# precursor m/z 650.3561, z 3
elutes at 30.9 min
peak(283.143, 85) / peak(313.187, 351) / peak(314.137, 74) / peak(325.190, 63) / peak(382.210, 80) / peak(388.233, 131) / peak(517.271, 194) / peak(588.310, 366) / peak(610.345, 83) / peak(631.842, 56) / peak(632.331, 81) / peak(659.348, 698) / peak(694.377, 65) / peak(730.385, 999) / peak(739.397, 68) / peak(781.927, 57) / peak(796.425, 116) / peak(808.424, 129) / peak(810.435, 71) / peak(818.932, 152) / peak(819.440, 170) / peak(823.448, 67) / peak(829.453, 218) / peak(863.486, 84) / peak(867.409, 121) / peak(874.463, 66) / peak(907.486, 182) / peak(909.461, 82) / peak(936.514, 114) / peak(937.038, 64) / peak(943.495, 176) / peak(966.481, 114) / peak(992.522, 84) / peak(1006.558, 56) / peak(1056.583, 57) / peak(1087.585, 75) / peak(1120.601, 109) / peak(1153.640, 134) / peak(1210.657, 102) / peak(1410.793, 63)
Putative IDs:
1. ALQPESLGPLNVAAAEVNR: very high
Mods: none | Molecular formula: C84H141N25O28 | Calculated monoisotopic mass: 1948.0378 Da | Explained intensity: 72% | Bond coverage: 11 of 18 | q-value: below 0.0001 | Residues the ladder does not order: A1-Q3, P4-L7, V17-R19
Peaks accounted for: 388.233 y3, 517.271 y4, 588.310 y5, 659.348 y6, 730.385 y7, 829.453 y8, 943.495 y9, 1056.583 y10, 1153.640 y11, 1210.657 y12, 818.932 y16^2+, 313.187 b3, 739.397 b7, 796.425 b8, 1006.558 b10, 1120.601 b11, 874.463 y17-NH3^2+, 314.137 internal PES, 325.190 internal PLN, 382.210 internal GPLN, 819.440 y16^2+ isotope

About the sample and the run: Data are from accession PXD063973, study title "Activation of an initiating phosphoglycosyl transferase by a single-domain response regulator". The sample originates from Myxococcus xanthus DK 1622. Sample details: strain: DK1622 background; material: cells. The protein sample was treated with trypsin for digestion. Instrument used: Orbitrap Exploris 480. Fragmentation used: HCD.